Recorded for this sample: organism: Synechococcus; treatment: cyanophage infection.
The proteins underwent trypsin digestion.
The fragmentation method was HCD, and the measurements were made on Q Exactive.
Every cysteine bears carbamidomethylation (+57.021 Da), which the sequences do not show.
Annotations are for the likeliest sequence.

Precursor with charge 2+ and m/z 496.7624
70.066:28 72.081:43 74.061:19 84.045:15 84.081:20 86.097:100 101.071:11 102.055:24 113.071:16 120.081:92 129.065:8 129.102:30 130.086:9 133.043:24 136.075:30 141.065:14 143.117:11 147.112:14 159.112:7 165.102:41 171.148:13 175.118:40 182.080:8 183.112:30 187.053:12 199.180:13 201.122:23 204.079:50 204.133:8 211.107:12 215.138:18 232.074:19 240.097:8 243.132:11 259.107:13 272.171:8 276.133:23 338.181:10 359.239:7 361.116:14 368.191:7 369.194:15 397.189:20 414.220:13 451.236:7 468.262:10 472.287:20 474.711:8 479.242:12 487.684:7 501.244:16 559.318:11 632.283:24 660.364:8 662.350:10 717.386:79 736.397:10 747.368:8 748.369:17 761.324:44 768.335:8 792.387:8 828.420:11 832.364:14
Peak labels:
175.118  y1 +R
359.239  y3 +AL
559.318  y5 +AE
660.364  y6 +T
717.386  y7 +G
276.133  b2 +FQ
828.420  y8-NH3
414.220  y8-H2O++
259.107  b2-NH3
74.061  immonium T
84.045  immonium E-H2O
86.097  immonium L/I
101.071  immonium Q
102.055  immonium E
120.081  immonium F
Ranking: {"FQGTAEALR": "confident, 99%"}
PTMs: none
Formula: C43H69N13O14
Calculated monoisotopic mass: 991.5087 Da
Intensity explained: 36%
Backbone bonds with an ion: 5 of 8
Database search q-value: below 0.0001
Measured neutral mass: 991.510 Da
Residues whose order the peaks leave open: F1-Q2, A5-E6, A7-L8
Probable co-eluting peptide: CAEMYYR, 2+, precursor 496.70. Ions: b2 232.074, y2 338.181, b3 361.116, y3 501.244, y4 632.283, y5 761.324, y6 832.364